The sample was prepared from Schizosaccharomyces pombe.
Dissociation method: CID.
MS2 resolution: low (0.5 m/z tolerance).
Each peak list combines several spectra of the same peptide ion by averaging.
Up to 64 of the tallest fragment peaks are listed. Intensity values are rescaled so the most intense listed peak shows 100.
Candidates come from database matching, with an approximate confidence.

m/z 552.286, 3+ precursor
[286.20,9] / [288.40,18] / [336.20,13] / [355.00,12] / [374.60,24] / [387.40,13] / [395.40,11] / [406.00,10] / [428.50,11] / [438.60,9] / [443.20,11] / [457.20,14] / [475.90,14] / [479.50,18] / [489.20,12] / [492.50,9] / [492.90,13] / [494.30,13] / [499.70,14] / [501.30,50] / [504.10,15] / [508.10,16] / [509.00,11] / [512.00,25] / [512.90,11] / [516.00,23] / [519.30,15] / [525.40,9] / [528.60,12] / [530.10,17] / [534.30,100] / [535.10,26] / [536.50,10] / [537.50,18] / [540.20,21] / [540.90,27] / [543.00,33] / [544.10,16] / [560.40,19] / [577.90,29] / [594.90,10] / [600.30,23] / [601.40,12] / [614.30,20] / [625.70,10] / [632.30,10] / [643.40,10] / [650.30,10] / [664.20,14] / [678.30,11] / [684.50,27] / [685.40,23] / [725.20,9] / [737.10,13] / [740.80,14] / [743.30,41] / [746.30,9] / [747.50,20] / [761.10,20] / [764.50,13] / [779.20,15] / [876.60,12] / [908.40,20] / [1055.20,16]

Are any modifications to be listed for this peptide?
Negative.

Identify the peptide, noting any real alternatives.
* GLDSSTAFEFVNVLR (99%)

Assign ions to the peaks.
286.20 → b3
387.40 → y3
501.30 → y4
577.90 → b11++
600.30 → y5
601.40 → y5 M+1
632.30 → b7
684.50 → b13++
740.80 → b14++
743.30 → y13++
747.50 → y6
876.60 → y7
908.40 → b9

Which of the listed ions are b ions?
b3, b7, b9, b11, b13 and b14.

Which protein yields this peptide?
Brefeldin A resistance protein (bfr1, P41820), residues 338 to 352.